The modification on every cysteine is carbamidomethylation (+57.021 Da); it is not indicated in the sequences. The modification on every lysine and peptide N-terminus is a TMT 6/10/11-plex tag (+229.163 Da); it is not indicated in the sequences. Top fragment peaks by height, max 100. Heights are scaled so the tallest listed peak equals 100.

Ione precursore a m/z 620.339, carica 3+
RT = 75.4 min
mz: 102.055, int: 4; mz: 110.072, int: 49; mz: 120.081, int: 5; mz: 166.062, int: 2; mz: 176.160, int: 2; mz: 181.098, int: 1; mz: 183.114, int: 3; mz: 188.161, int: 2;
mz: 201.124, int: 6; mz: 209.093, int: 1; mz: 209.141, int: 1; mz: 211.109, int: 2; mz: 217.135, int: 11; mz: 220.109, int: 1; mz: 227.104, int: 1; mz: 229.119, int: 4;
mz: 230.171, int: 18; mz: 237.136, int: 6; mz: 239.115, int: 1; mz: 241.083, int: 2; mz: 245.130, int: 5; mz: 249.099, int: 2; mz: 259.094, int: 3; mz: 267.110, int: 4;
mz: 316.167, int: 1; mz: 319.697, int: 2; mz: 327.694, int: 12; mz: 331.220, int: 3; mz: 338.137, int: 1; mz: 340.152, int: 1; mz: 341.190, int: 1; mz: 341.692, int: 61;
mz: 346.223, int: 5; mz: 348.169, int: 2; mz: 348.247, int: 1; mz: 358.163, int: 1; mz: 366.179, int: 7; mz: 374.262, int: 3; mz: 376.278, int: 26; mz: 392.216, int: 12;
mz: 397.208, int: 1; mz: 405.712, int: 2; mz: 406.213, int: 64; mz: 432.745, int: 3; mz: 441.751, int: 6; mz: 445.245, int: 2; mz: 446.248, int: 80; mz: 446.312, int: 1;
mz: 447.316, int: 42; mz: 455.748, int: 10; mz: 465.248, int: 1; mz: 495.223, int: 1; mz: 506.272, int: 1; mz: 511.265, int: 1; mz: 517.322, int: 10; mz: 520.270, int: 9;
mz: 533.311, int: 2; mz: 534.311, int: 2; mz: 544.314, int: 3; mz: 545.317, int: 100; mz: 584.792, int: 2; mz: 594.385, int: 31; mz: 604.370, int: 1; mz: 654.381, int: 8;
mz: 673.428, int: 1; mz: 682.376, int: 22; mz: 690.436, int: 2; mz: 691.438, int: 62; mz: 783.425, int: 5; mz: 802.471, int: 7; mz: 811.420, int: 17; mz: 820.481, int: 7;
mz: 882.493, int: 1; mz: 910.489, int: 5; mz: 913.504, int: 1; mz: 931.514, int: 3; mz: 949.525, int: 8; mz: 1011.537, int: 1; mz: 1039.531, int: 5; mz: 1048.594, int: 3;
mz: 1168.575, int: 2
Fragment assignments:
102.055  E immonium
110.072  H immonium
120.081  F immonium
201.124  internal-EV-CO
209.093  internal-EP-H2O
209.141  internal-VH-CO
211.109  internal-EV-H2O
217.135  internal-PF-CO
227.104  internal-EP
229.119  internal-EV
230.171  tag ion
237.136  internal-VH
239.115  internal-HE-CO
241.083  internal-EE-H2O
245.130  internal-PF
249.099  internal-HE-H2O
259.094  internal-EE
267.110  internal-HE
316.167  internal-PFA
331.220  b1
340.152  internal-EVE-H2O
341.692  b4 2+
346.223  y4 2+
348.169  internal-VHE-H2O
358.163  internal-EVE
366.179  internal-VHE
376.278  y1
397.208  b5-H2O 2+
406.213  b5 2+
446.248  b2
447.316  y2
455.748  b6 2+
465.248  internal-VHEV
495.223  internal-HEVE
511.265  b7-H2O 2+
517.322  a3
520.270  b7 2+
545.317  b3
584.792  b8 2+
594.385  y3
654.381  a4
673.428  y4-H2O
682.376  b4
691.438  y4
783.425  a5
802.471  y5-H2O
811.420  b5
820.481  y5
882.493  a6
910.489  b6
931.514  y6-H2O
949.525  y6
1011.537  a7
1039.531  b7
1048.594  y7
1168.575  b8
Sequence: TDVHEVEEPFAK
Assignment confidence: high, 99%
Not ruled out: -
Chemical formula: C78[13C]8H133N17[15N]2O26 | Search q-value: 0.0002 | Organism: Desulfitobacterium hafniense | Neutral mass: 1857.995 Da | Stretches of unproven order: none

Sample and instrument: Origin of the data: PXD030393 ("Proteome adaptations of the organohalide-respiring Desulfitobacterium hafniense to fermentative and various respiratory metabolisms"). The sample under study is from Desulfitobacterium hafniense DCB-2. The sample: strain: DCB-2; material: cells; extract: OFF-Gel peptide fraction; fraction: 02. The digesting enzyme was trypsin. How were the spectra acquired? On Orbitrap Fusion Lumos, using HCD.